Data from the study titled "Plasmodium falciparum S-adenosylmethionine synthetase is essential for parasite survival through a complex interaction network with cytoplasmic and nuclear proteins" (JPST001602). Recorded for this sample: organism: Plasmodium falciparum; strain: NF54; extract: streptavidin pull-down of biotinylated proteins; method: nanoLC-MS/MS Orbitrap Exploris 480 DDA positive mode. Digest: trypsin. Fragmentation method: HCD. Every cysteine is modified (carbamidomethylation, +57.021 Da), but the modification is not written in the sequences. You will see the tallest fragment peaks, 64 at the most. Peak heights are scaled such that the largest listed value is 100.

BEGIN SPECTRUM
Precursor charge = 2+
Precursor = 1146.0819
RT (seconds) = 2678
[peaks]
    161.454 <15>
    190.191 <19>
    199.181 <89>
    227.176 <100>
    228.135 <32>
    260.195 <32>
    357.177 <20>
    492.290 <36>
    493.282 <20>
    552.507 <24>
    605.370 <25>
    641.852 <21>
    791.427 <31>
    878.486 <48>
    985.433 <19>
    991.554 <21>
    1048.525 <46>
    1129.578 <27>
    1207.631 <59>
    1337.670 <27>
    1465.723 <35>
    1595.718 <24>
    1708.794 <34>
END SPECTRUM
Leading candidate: IILNENEEESELSWLTMLK
Reliability: 0.99
Modifications: none | Elemental formula: C101H163N23O35S | Cleavages seen: 9 of 18 | Neutral mass: 2290.149 Da
Explained peaks: 260.195 is y2, 492.290 is y4, 605.370 is y5, 878.486 is y7, 991.554 is y8, 1207.631 is y10, 1465.723 is y12, 1708.794 is y14, 227.176 is b2, 199.181 is a2, 228.135 is LN internal, 357.177 is LNE internal